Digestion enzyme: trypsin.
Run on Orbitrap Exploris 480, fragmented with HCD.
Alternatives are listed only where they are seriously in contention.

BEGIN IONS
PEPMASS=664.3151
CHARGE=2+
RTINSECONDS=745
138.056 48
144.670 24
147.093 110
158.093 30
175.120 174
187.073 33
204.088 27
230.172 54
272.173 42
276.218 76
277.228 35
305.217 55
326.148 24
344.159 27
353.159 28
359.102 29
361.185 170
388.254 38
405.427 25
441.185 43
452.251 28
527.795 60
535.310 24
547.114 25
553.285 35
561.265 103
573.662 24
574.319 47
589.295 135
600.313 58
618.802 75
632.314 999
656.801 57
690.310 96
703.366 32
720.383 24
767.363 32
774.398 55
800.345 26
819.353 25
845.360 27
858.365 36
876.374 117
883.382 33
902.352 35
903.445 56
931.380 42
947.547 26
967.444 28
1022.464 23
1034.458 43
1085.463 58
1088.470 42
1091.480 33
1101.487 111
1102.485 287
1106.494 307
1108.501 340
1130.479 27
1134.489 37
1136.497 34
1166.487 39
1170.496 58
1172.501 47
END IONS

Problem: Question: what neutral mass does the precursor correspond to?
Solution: From (m/z − 1.00728) × 2 we get 1326.616 Da.

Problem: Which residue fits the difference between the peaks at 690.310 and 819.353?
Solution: Delta = 129.043; match: glutamate (E) (residue mass 129.043).

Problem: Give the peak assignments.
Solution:
- y1-NH3, 158.093
- y1, 175.120
- cleaved tag, 305.217
- y3-NH3, 344.159
- y3, 361.185
- b1, 452.251
- y5, 561.265
- b3-CH4SO, 574.319
- parent-CH4SO^2, 632.314
- y6, 690.310
- b4-CH4SO, 703.366
- b4, 767.363
- b5-CH4SO, 774.398
- y7, 819.353
- y8-H2O, 858.365
- y8, 876.374
- b6-CH4SO, 903.445
- b6, 967.444

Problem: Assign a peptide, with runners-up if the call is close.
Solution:
* [TMTpro]-M[Oxidation]GEEAEGER: 0.99

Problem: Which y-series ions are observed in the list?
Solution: y1, y3, y5, y6, y7 and y8.

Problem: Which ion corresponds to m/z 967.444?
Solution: That peak, m/z 967.444, is b6: the first 6 residues (MGEEAE), charge 1+.

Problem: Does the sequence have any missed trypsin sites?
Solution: No, none.